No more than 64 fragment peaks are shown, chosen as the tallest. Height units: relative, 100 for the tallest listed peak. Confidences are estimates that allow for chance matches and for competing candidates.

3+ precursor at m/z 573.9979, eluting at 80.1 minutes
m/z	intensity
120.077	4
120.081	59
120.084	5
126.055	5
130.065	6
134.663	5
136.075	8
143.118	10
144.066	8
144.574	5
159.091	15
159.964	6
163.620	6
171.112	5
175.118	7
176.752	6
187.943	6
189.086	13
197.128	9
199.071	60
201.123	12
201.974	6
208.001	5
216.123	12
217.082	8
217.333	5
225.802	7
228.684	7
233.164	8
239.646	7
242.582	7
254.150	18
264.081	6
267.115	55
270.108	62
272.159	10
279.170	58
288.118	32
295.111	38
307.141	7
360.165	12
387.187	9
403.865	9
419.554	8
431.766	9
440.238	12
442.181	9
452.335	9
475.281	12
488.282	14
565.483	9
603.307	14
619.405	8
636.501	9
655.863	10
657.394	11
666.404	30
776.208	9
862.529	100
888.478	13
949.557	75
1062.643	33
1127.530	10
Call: DTAVASLLSPVILHQR
Certainty: 0.99
Elemental formula: C76H130N22O23 | Precursor error: +2.3 ppm | Precursor neutral mass: 1718.972 Da | Residues the ladder does not order: D1-T2, A5-L7, P10-V11, H14-Q15
Peak labels:
* 175.118 = y1
* 440.238 = y3
* 666.404 = y5
* 862.529 = y7
* 431.766 = y7²⁺
* 949.557 = y8
* 475.281 = y8²⁺
* 1062.643 = y9
* 217.082 = b2
* 288.118 = b3
* 387.187 = b4
* 199.071 = b2-H2O
* 270.108 = b3-H2O
* 189.086 = a2
* 143.118 = internal AV-CO
* 171.112 = internal AV
* 197.128 = internal PV
* 201.123 = internal SL
* 254.150 = internal TAV-H2O
* 272.159 = internal TAV

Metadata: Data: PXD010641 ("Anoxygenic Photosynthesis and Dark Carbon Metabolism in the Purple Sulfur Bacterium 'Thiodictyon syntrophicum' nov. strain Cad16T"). The sample was taken from Candidatus Thiodictyon syntrophicum str. Cad16. Conditions of this sample: strain: Cad16T; genome: GCA_002813775.1; material: cells from in situ dialysis bag culture; medium: autotrophic Pfennig's medium II; setting: Lake Cadagno chemocline, in situ. Proteolysis was carried out with trypsin. Setup: Q Exactive, HCD.